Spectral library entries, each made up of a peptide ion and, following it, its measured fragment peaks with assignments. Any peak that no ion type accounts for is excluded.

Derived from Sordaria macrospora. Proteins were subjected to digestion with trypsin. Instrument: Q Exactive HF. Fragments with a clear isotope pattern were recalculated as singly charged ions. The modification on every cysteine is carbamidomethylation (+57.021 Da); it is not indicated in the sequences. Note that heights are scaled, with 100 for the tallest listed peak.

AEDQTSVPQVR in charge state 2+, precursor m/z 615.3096
101.0715 11 Imm-Q
173.0920 43 a2+
175.1190 24 y1+
201.0874 39 b2+
226.1203 11 int(PQ)
244.0928 17 int(DQ)
499.3011 100 y4+
598.3729 14 y5+
685.3976 20 y6+
786.4449 24 y7+
Assignment confidence: 99%

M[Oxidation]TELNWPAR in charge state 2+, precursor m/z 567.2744
86.0972 100 Imm-L/I
175.1190 14 y1+
249.0903 56 b2+
343.2083 54 y3+
643.3245 20 y5+
756.4054 20 y6+
885.4464 20 y7+
Assignment confidence: 99%

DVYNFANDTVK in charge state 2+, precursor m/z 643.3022
120.0814 18 Imm-F
129.1026 13 y1-H2O+
130.0868 6 y1-NH3+
136.0761 100 Imm-Y
147.1134 14 y1+
187.1082 66 a2+
215.1034 18 b2+
576.2972 7 y5+
647.3405 12 y6+
794.4050 14 y7+
908.4357 7 y8+
1071.5006 6 y9+
Assignment confidence: 90%